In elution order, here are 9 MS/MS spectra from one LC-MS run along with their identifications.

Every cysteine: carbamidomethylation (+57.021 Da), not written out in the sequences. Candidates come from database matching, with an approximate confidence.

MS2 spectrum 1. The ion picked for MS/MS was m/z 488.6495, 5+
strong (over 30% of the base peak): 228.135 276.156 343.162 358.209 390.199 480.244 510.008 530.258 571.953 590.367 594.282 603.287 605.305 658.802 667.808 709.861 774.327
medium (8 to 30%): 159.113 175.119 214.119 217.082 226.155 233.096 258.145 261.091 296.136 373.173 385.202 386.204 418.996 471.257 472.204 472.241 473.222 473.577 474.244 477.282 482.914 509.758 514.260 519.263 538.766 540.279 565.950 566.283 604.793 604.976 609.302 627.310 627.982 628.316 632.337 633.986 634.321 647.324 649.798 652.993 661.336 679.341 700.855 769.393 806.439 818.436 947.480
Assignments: 175.119: y1, 228.135: b2, 258.145: int. VGT, 296.136: int. GTH, 385.202: y6++, 386.204: b4, 473.577: y13+++, 514.260: y4-NH3, 519.263: y14+++, 540.279: b6, 571.953: y16+++, 604.793: y11++, 604.976: y17+++, 605.305: y17+++ M+1, 609.302: b7-H2O, 627.310: b7, 632.337: y5, 633.986: y18+++, 634.321: y18+++ M+1, 652.993: y19+++, 661.336: y12++, 700.855: y13-H2O++, 709.861: y13++, 769.393: y6
Assignment: VQASPGSVGTHPLTSGGHHTEVQR - 99%
PTMs: none
Precursor error: +2.5 ppm
Share of listed intensity explained: 35%
Residues whose order the peaks leave open: V1-Q2, A3-S4, G9-T10, T14-H18, T20-Q23
Likely co-fragmented peptide: KPPPGLTDEGDPGGK (3+, m/z 488.92): 226.155: b2, 358.209: y4, 477.282: b5, 530.258: y6, 590.367: b6, 774.327: y8, 806.439: b8

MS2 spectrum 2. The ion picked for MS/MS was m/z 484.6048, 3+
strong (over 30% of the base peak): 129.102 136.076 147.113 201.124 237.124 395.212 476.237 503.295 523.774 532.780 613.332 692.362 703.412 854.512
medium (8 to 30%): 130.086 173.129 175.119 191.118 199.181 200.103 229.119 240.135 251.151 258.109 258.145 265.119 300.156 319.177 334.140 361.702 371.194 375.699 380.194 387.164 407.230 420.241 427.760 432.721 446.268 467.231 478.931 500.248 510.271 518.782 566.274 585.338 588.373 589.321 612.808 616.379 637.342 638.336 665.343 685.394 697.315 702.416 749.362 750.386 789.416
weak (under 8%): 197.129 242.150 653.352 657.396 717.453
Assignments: 129.102: y1-H2O, 130.086: y1-NH3, 147.113: y1, 258.145: y2-NH3, 375.699: b6++, 387.164: b3, 420.241: y7++, 432.721: b7++, 467.231: b8-H2O++, 476.237: b8++, 478.931: prec-NH3+++, 500.248: b4, 523.774: b9-H2O++, 532.780: b9++, 585.338: a5, 588.373: y5, 589.321: b10++, 613.332: b5, 653.352: b11++, 685.394: y6-NH3, 702.416: y6, 750.386: b6
Assignment: DRDLLHNSLLQK - 99%
PTMs: none
Precursor error: +2.3 ppm
Share of listed intensity explained: 36%
Residues whose order the peaks leave open: D1-D3
Likely co-fragmented peptide: IHEWVPPSTPYK (3+, m/z 485.26): 251.151: b2, 380.194: b3, 407.230: y3, 566.274: b4, 665.343: b5, 692.362: y6, 789.416: y7

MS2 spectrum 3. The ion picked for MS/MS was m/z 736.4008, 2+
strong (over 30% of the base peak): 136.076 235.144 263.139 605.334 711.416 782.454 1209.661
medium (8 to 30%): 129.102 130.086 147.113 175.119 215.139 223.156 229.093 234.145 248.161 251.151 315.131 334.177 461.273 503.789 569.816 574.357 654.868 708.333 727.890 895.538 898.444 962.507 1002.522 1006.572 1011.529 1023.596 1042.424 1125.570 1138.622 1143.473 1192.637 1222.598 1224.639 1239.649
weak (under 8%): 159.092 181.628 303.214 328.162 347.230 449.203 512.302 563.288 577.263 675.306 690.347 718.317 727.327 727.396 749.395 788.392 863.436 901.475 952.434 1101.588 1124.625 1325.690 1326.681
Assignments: 129.102: y1-H2O, 130.086: y1-NH3, 136.076: imm Y, 147.113: y1, 223.156: int. HL-CO, 235.144: a2, 248.161: y2, 251.151: int. HL, 263.139: b2, 315.131: int. ADQ, 334.177: b3, 347.230: y3, 449.203: b4, 461.273: y4, 503.789: y9-NH3++, 512.302: y9++, 563.288: b10++, 569.816: y10++, 574.357: y5, 577.263: b5, 605.334: y11++, 654.868: y12++, 690.347: b6, 711.416: y6, 727.396: prec-H2O++, 727.890: prec-NH3++, 782.454: y7, 895.538: y8, 898.444: b8, 1006.572: y9-NH3, 1011.529: b9, 1023.596: y9, 1125.570: b10, 1138.622: y10, 1192.637: y11-NH3, 1209.661: y11, 1224.639: b11, 1325.690: b12
Assignment: YVADQLAHLNVTK - 99%
PTMs: none
Precursor error: +2.7 ppm
Share of listed intensity explained: 77%
Residues whose order the peaks leave open: none

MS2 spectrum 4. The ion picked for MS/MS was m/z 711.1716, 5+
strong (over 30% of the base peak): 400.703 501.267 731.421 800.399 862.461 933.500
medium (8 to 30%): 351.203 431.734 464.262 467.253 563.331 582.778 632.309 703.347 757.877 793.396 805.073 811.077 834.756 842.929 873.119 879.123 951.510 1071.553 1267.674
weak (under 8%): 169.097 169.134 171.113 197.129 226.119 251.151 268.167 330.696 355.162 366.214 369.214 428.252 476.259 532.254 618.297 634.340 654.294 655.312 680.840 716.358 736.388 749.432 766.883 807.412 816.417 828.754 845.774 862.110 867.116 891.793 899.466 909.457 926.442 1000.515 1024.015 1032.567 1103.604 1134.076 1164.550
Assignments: 169.097: int. PA, 169.134: int. PV-CO, 171.113: int. AV, 197.129: int. PV, 226.119: int. PQ, 268.167: int. VPA, 330.696: b6-H2O++, 355.162: int. PQE, 366.214: b7-H2O++, 369.214: int. VAPT, 400.703: y7++, 431.734: b8-H2O++, 464.262: b4-H2O, 467.253: b9-H2O++, 476.259: b9++, 501.267: y4, 563.331: b5-H2O, 632.309: y5, 634.340: y12++, 654.294: int. PAMPQE, 703.347: y6, 731.421: b7-H2O, 749.432: b7, 800.399: y7, 811.077: y23+++, 834.756: y24+++, 862.461: b8-H2O, 899.466: y8, 933.500: b9-H2O, 951.510: b9, 1000.515: y9, 1032.567: b10-H2O, 1071.553: y10, 1103.604: b11-H2O, 1134.076: b22-H2O++, 1267.674: y12
Assignment: EPVRVPAMAVAPTSVHSSMVHTPVATVPAMPQEK - 90%
PTMs: none
Precursor error: +3.3 ppm
Share of listed intensity explained: 73%
Residues whose order the peaks leave open: E1-A7, M8-A9, P12-T22, P23-V24, P31-K34

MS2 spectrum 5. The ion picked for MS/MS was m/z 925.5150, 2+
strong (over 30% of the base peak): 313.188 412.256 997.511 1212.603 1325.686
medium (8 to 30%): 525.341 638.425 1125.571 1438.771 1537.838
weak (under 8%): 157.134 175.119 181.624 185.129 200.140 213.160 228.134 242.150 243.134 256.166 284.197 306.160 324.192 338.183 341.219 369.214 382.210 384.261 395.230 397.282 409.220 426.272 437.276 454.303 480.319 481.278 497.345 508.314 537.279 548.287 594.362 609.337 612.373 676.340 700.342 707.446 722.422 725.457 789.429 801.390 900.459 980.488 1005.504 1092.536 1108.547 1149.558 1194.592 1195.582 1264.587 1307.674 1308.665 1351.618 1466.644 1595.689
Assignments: 157.134: a2, 175.119: y1, 185.129: b2, 200.140: int. QV-CO, 213.160: int. VI, 228.134: int. QV, 242.150: int. LQ, 313.188: b3, 338.183: y2, 341.219: int. LQV, 384.261: a4, 395.230: b4-NH3, 409.220: y3, 412.256: b4, 454.303: int. LQVI, 497.345: a5, 508.314: b5-NH3, 525.341: b5, 537.279: y4, 638.425: b6, 700.342: y5, 707.446: b7-H2O, 725.457: b7, 801.390: y6, 900.459: y7, 980.488: y8-NH3, 997.511: y8, 1108.547: y9-NH3, 1125.571: y9, 1194.592: y10-H2O, 1195.582: y10-NH3, 1212.603: y10, 1307.674: y11-H2O, 1308.665: y11-NH3, 1325.686: y11, 1438.771: y12, 1537.838: y13
Assignment: ALQVILSQPVTYQAYR - 99%
PTMs: none
Precursor error: +3.1 ppm
Share of listed intensity explained: 86%
Residues whose order the peaks leave open: A1-L2

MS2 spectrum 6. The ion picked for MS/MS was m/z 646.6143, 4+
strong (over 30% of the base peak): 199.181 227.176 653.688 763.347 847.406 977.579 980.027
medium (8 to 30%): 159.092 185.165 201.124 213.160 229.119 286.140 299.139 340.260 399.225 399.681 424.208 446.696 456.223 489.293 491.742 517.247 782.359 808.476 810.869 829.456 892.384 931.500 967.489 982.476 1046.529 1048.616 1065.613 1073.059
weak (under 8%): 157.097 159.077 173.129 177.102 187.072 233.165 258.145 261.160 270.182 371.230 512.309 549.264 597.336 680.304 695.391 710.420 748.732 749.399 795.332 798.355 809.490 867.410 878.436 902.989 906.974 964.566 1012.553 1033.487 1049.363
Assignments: 157.097: int. VG, 159.077: int. GE-CO, 185.165: int. IV-CO, 187.072: int. GE, 199.181: a2, 213.160: int. IV, 227.176: b2, 258.145: y2-H2O, 270.182: int. IVG, 286.140: int. VGE, 340.260: b3, 371.230: y3-H2O, 399.225: int. IVGE, 489.293: y9++, 597.336: y5, 653.688: y19+++, 710.420: y6, 748.732: y22+++, 809.490: y7, 829.456: y16++, 902.989: y17++, 931.500: y18++, 977.579: y9, 980.027: y19++, 1048.616: y10, 1073.059: y21++
Assignment: LLIVGEPGFGQSSHLAPAVIHALEK - 99%
PTMs: none
Precursor error: +2.3 ppm
Share of listed intensity explained: 56%
Residues whose order the peaks leave open: G5-E6, G10-L15, P17-A18, H21-K25

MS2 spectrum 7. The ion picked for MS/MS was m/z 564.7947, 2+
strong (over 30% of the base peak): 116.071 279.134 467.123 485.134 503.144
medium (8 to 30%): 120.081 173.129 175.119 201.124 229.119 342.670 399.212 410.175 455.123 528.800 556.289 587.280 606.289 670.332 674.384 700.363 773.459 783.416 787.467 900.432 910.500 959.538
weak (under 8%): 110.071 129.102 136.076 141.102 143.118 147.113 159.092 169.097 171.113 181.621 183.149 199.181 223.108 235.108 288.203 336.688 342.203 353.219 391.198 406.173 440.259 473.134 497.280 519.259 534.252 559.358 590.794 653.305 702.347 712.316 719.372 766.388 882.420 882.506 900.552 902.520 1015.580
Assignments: 116.071: y1, 143.118: a2, 171.113: b2, 353.219: b4-H2O, 556.289: prec-NH3++, 882.420: b9-H2O, 900.432: b9
Assignment: VALSLEDDGLP - 90%
PTMs: none
Precursor error: +3.4 ppm
Share of listed intensity explained: 14%
Residues whose order the peaks leave open: V1-A2, L3-G9

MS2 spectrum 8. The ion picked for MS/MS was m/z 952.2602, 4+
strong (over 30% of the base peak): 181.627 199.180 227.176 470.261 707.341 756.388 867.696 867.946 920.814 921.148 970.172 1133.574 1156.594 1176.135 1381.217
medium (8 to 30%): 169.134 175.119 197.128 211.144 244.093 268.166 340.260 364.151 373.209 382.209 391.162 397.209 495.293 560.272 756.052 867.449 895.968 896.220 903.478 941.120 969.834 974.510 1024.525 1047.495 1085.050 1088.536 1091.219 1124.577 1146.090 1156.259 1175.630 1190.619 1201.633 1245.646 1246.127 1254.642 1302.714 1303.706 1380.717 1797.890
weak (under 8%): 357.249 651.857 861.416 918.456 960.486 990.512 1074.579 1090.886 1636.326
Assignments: 199.180: a2, 227.176: b2, 268.166: int. PVA, 340.260: b3, 364.151: int. AEY, 373.209: y3, 382.209: int. PGVQ, 397.209: int. PVAE, 470.261: y4, 495.293: int. PGVQL, 560.272: int. PVAEY, 707.341: int. PVAEYF, 756.052: y20+++, 756.388: y20+++ M+1, 867.449: y31++++, 867.696: y31++++ M+1, 867.946: y31++++ M+2, 918.456: y8, 920.814: y25+++, 921.148: y25+++ M+1, 969.834: y26+++, 970.172: y26+++ M+1, 1047.495: y9, 1085.050: y19++, 1090.886: y29+++, 1091.219: y29+++ M+1, 1124.577: y20-H2O++, 1133.574: y20++, 1156.259: y31+++, 1156.594: y31+++ M+1, 1380.717: y25++, 1381.217: y25++ M+1
Assignment: LLLPVAEYFPGVQLPPHLSPFVSEKEGDYIPPEK - 90%
PTMs: none
Precursor error: +2.6 ppm
Share of listed intensity explained: 69%
Residues whose order the peaks leave open: P4-V5, A6-Y8, P10-L14, P16-K25, G27-I30, P32-K34

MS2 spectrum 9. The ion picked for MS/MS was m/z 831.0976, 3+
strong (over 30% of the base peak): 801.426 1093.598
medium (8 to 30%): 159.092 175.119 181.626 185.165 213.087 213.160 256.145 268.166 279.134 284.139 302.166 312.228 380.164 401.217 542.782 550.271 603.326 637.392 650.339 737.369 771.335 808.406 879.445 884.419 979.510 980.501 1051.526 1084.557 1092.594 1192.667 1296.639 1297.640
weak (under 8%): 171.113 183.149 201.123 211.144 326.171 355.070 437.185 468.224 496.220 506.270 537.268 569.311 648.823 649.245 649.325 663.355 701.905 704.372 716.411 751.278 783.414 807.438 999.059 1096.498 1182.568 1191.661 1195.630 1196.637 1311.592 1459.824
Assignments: 159.092: imm W, 175.119: y1, 183.149: int. LP-CO, 185.165: a2, 201.123: int. SL, 211.144: int. LP, 213.087: int. PD, 213.160: b2, 256.145: int. PW-CO, 284.139: int. PW, 302.166: y5++, 312.228: b3, 326.171: int. PDL, 401.217: y7++, 496.220: int. PDPW, 506.270: y4, 542.782: y9++, 603.326: y5, 637.392: b6, 648.823: y11++, 649.325: y11++ M+1, 704.372: y6, 783.414: y7-H2O, 801.426: y7, 1084.557: y9, 1182.568: y10-NH3, 1195.630: b11, 1196.637: b11 M+1, 1296.639: y11, 1297.640: y11 M+1
Assignment: LVVPDLPTCSLPDPWPTPPSFR - 90%
PTMs: only the fixed ones
Precursor error: +3.7 ppm
Share of listed intensity explained: 55%
Residues whose order the peaks leave open: L1-V2, P4-L6, P7-L11, P12-D13, P14-W15, P19-F21

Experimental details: Derived from Cricetulus griseus. enzyme=trypsin. Setup: Orbitrap Eclipse, HCD.